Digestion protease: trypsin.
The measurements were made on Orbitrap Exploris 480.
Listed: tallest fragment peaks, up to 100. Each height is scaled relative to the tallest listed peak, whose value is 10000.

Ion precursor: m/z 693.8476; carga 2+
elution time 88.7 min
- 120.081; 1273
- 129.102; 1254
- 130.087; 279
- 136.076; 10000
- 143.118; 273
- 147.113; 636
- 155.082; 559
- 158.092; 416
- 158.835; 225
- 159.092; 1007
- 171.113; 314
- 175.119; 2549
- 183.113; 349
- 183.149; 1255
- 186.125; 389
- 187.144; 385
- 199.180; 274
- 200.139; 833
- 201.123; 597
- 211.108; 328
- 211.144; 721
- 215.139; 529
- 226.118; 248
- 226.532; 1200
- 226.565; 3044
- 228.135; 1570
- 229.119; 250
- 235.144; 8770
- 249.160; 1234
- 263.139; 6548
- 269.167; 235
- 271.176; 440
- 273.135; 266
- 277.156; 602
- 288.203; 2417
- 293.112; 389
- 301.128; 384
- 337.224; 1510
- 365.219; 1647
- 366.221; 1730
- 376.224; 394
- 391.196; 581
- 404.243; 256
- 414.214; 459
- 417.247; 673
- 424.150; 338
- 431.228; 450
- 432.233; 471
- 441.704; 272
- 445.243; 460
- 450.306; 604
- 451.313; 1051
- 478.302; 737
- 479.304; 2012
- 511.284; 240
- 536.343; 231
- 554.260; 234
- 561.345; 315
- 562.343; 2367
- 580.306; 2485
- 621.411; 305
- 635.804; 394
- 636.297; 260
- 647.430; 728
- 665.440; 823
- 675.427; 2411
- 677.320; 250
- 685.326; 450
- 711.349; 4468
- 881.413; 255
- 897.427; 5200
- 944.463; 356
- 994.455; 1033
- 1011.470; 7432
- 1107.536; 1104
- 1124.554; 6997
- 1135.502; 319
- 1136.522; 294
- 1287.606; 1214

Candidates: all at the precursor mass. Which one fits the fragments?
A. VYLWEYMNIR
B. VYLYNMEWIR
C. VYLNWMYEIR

It's C: VYLNWMYEIR. Number of matched b and y ions: 7 for A, 7 for B and 11 for C.

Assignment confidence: 99%
Fragment ions:
- immonium Y, 136.076
- a2, 235.144
- y7, 1011.470
- y8, 1124.554
- b2, 263.139
- y6, 897.427
- y5, 711.349
- y1, 175.119
- y4, 580.306
- y2, 288.203
- int(LN), 228.135
- int(YL-CO), 249.160
- y9, 1287.606
- y8-NH3, 1107.536
- immonium W, 159.092
- int(LN-CO), 200.139
- y3, 417.247
- int(YL), 277.156
- int(YLN), 391.196
- int(LNW), 414.214
- parent-NH3(2+), 685.326
- y2-NH3, 271.176
- y1-NH3, 158.092
- y9-NH3(2+), 635.804
- b3, 376.224
- int(YE), 293.112
- int(NW), 301.128
- int(MYE), 424.150
- int(NW-CO), 273.135